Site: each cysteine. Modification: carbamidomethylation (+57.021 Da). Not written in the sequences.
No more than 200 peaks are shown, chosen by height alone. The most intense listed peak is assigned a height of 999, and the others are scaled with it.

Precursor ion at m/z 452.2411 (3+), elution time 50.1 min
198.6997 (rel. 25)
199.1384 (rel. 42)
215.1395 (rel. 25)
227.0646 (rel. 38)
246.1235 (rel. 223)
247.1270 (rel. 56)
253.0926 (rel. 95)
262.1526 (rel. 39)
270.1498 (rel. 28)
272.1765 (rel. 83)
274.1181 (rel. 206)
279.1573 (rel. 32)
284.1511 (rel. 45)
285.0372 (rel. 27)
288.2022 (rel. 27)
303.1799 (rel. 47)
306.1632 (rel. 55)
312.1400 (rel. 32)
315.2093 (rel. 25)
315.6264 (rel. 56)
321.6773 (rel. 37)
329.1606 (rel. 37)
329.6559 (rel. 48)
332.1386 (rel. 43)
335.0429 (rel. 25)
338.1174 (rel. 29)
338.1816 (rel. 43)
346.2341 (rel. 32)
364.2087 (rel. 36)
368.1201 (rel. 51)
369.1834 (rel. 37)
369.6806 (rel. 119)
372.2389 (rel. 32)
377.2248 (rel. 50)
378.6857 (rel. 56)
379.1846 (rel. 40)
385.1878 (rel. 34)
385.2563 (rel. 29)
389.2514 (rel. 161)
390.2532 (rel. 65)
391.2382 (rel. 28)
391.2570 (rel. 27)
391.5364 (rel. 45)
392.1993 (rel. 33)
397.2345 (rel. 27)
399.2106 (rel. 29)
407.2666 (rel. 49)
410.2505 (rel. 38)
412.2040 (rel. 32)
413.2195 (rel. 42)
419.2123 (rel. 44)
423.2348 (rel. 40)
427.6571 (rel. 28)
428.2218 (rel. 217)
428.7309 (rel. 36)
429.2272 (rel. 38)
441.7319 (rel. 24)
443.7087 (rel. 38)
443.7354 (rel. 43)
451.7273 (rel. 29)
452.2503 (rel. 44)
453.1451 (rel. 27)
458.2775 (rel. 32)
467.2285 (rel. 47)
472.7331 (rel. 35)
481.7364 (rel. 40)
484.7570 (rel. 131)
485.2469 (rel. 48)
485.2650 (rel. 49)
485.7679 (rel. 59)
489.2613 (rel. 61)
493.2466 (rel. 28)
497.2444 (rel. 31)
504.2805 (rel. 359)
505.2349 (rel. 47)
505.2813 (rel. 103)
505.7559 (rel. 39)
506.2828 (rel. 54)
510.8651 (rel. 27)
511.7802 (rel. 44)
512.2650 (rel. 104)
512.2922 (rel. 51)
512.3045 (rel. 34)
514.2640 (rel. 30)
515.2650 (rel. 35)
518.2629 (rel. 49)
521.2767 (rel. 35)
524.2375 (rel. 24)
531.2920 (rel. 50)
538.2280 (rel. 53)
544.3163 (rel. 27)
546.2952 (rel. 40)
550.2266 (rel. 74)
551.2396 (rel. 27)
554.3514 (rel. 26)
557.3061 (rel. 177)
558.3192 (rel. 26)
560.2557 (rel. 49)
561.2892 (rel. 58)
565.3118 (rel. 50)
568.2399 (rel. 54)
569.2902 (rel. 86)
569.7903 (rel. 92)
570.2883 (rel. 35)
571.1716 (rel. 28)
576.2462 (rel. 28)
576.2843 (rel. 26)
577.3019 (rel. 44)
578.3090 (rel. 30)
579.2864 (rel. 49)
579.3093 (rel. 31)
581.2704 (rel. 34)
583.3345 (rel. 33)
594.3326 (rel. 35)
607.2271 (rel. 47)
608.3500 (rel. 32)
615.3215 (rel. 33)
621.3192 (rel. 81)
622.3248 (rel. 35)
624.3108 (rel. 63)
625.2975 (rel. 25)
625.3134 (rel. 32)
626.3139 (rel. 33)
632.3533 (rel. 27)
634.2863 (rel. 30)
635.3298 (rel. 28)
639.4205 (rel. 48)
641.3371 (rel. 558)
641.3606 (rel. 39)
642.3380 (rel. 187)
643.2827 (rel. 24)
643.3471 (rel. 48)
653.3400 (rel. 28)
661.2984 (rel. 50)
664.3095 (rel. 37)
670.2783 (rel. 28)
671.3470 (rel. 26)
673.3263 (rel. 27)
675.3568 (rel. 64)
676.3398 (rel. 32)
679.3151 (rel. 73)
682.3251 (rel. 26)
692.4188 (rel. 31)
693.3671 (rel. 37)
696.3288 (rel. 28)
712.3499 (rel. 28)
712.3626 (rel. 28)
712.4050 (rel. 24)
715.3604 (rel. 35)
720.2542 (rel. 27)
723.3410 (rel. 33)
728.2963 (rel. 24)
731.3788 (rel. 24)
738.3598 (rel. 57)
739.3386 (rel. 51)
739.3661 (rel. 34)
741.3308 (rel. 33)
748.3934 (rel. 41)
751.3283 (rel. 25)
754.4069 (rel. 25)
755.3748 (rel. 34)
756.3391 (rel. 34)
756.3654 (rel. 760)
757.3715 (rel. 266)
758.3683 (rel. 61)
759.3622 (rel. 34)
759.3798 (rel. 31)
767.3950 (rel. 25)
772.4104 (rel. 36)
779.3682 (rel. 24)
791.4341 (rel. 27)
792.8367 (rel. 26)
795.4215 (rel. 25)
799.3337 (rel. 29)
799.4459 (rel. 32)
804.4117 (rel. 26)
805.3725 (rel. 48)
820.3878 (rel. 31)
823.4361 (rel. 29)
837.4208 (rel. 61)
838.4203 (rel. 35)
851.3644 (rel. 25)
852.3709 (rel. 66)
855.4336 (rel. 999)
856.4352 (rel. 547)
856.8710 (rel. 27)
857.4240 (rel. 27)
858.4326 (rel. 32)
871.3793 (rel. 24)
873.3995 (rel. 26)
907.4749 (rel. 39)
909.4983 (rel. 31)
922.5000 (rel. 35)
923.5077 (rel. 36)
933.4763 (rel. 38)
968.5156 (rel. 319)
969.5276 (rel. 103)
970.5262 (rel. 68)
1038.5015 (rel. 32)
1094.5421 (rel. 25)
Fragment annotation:
288.2022  y2
389.2514  y3
504.2805  y4
641.3371  y5
756.3654  y6
378.6857  y6^2
855.4336  y7
428.2218  y7^2
968.5156  y8
621.3192  y10^2
624.3108  y5-17
738.3598  y6-18
739.3386  y6-17
369.6806  y6-18^2
837.4208  y7-18
419.2123  y7-18^2
569.2902  y9-17^2
215.1395  int. TL
246.1235  int. SW-28
253.0926  int. DH
274.1181  int. SW
368.1201  int. DHD
467.2285  int. HDTL
514.2640  int. WLVD
247.1270  int. SW-28 M+1
379.1846  y6^2 M+1
390.2532  y3 M+1
391.2570  y3 M+2
505.2813  y4 M+1
506.2828  y4 M+2
569.7903  y9-17^2 M+1
570.2883  y9-17^2 M+2
625.3134  y5-17 M+1
642.3380  y5 M+1
643.3471  y5 M+2
739.3661  y6-18 M+1
757.3715  y6 M+1
758.3683  y6 M+2
838.4203  y7-18 M+1
856.4352  y7 M+1
969.5276  y8 M+1
970.5262  y8 M+2
What it could be:
* LSWLVDHDTLR, probability 99%
Mods: none | Monoisotopic mass: 1353.7041 Da | Precursor mass error: -1.9 ppm | Share of listed intensity explained: 52% | Backbone bonds with an ion: 8 of 10 | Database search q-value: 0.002 | Measured neutral mass: 1353.701 Da | Order not fixed by the main ion series: S2-W3, L10-R11

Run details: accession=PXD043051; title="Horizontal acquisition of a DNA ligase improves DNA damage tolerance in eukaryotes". Organism of origin: Adineta vaga. The sample: material: whole animal soluble protein extract. The proteins were cleaved with trypsin. Source instrument: timsTOF Pro.